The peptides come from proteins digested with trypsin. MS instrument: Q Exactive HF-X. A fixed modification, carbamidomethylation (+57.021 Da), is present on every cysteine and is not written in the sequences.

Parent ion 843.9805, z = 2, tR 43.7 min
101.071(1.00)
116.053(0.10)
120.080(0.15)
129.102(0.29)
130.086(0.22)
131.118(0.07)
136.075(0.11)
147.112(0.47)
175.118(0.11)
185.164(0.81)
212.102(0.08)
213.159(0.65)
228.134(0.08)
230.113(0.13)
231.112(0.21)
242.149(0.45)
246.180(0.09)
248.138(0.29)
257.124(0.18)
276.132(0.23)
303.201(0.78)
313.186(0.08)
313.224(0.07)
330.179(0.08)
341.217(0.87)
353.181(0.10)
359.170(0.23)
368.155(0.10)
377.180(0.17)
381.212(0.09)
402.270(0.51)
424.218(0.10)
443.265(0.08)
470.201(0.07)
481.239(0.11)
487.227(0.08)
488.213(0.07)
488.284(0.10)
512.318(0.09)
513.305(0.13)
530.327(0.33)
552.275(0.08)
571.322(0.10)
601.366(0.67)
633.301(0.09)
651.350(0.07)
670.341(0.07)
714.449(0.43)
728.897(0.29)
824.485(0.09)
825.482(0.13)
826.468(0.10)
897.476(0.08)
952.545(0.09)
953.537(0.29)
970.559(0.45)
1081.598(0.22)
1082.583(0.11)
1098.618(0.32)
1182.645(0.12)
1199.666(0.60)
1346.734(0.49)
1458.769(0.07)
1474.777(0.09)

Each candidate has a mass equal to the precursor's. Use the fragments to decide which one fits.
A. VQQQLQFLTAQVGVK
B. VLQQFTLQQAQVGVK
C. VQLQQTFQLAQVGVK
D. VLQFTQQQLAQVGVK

(D)
For the b and y ions, the match counts are 7 for A, 11 for B, 10 for C and 14 for D.

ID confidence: 99%
Labelled peaks: Q immonium at 101.071, b3 at 341.217, a2 at 185.164, y3 at 303.201, y6 at 601.366, b2 at 213.159, y11 at 1199.666, y4 at 402.270, y12 at 1346.734, y1 at 147.112, y9 at 970.559, LQ internal at 242.149, y7 at 714.449, y5 at 530.327, y10 at 1098.618, y13-H2O^2 at 728.897, QF-CO internal at 248.138, y1-H2O at 129.102, y9-NH3 at 953.537, QF internal at 276.132, QFT-H2O internal at 359.170, y10-NH3 at 1081.598, y1-NH3 at 130.086, QQ internal at 257.124, QFT internal at 377.180, F immonium at 120.080, y5-NH3 at 513.305, y8-NH3 at 825.482, TQ internal at 230.113, y11-NH3 at 1182.645, b5-H2O at 571.322, b4 at 488.284, y2 at 246.180, QLA internal at 313.186, QV internal at 228.134, TQ-H2O internal at 212.102, a3 at 313.224